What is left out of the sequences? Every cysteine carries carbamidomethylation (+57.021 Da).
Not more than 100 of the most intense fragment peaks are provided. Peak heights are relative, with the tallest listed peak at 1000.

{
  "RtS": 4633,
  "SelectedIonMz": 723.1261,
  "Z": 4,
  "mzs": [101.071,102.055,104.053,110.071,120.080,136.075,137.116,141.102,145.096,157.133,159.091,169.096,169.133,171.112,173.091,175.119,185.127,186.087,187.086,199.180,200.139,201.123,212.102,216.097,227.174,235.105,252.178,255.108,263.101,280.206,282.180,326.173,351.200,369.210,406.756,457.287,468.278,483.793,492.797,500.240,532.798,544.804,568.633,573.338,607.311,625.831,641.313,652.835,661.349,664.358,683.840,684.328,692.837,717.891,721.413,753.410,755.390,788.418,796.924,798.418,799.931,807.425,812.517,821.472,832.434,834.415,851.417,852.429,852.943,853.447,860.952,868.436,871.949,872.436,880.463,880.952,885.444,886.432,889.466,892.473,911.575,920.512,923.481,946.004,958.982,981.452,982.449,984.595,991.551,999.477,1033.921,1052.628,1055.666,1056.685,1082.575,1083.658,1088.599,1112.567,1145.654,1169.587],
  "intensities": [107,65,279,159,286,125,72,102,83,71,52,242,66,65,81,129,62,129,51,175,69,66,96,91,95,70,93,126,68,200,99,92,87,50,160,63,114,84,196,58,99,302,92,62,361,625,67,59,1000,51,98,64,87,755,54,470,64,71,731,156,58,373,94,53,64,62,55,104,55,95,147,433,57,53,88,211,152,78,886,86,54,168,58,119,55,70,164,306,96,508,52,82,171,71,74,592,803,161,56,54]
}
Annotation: {"661.349": "y12^2", "889.466": "y17^2", "717.891": "y13^2", "796.924": "y15^2", "625.831": "y11^2", "999.477": "b9", "753.410": "y14^2", "868.436": "b8", "104.053": "immonium M", "880.952": "y17-17^2", "199.180": "int(IL-28)", "982.449": "b9-17", "1112.567": "b10", "110.071": "immonium H", "860.952": "y16^2", "186.087": "int(GQ)", "175.119": "y1", "946.004": "y18^2", "468.278": "y8^2", "101.071": "immonium Q", "532.798": "y9^2", "227.174": "int(IL)", "326.173": "b3", "216.097": "int(QS)", "880.463": "y17-18^2", "157.133": "int(AI-28)", "788.418": "y15-17^2", "641.313": "int(PDLSLD)", "201.123": "int(LS)", "102.055": "immonium E", "171.112": "int(IG)", "185.127": "int(AI)", "652.835": "y12-17^2", "851.417": "b8-17", "1169.587": "b11"}
Putative IDs:
1. LPDLSLDNMIGQSAIAGEEHPRGSILR: 98%
Modified residues: none
Molecular formula: C123H205N37O41S
Error: -2.1 ppm
Matched intensity: 51%
Protein: WD repeat-containing protein 11 (WDR11, Q9BZH6)
Residues: 422-448
Protein's organism: Homo sapiens
Measured neutral mass: 2888.475 Da

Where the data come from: This sample is of Homo sapiens origin. Sample details: extract: whole proteome; method: triplex SILAC (light/medium/heavy), basic reversed-phase fractionation, Q Exactive; silac mix: light lenalidomide 1 uM, medium lenalidomide 10 uM, heavy DMSO; fraction: 17. Proteins were cut into peptides with trypsin. MS/MS fragmentation: HCD.